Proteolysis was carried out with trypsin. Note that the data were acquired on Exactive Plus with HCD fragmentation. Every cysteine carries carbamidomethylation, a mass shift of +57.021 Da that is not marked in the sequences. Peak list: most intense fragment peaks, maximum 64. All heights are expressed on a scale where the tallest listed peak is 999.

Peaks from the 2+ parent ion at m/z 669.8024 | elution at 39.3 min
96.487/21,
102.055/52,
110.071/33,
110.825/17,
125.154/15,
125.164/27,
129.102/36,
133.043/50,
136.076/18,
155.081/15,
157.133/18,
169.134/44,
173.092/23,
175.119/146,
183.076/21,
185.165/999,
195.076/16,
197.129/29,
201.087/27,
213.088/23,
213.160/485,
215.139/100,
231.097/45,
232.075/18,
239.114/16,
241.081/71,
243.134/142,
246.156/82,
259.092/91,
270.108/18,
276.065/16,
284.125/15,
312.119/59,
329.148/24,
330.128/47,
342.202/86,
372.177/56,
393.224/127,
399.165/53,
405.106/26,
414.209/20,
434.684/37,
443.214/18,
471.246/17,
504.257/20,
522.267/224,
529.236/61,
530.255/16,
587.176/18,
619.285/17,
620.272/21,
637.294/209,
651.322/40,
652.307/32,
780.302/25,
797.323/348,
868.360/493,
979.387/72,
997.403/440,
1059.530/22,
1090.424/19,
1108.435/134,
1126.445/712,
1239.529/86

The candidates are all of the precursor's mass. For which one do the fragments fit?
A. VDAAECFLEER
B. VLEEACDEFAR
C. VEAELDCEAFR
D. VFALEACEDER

B, i.e. VLEEACDEFAR. Matches among the b and y ions: 3 for A, 16 for B, 7 for C and 3 for D.

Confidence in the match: 99%
Fragment annotation: Imm-E at 102.06, Imm-C(cam) at 133.04, int(EA-CO) at 173.09, y1 at 175.12, int(EA-H2O) at 183.08, a2 at 185.17, int(EA) at 201.09, b2 at 213.16, int(LE-CO) at 215.14, int(EE-CO) at 231.10, int(AC) at 232.08, int(EE-H2O) at 241.08, int(LE) at 243.13, y2 at 246.16, int(EE) at 259.09, int(CD) at 276.07, int(EEA-H2O) at 312.12, int(EEA) at 330.13, b3 at 342.20, int(LEE) at 372.18, y3 at 393.22, y6²⁺ at 399.17, int(CDE) at 405.11, y7²⁺ at 434.68, int(LEEA) at 443.21, b4 at 471.25, y4-H2O at 504.26, y4 at 522.27, y5-H2O at 619.29, y10²⁺ at 620.27, y5 at 637.29, y6-NH3 at 780.30, y6 at 797.32, y7 at 868.36, y8-H2O at 979.39, y8 at 997.40, y9-H2O at 1108.44, y9 at 1126.45, y10 at 1239.53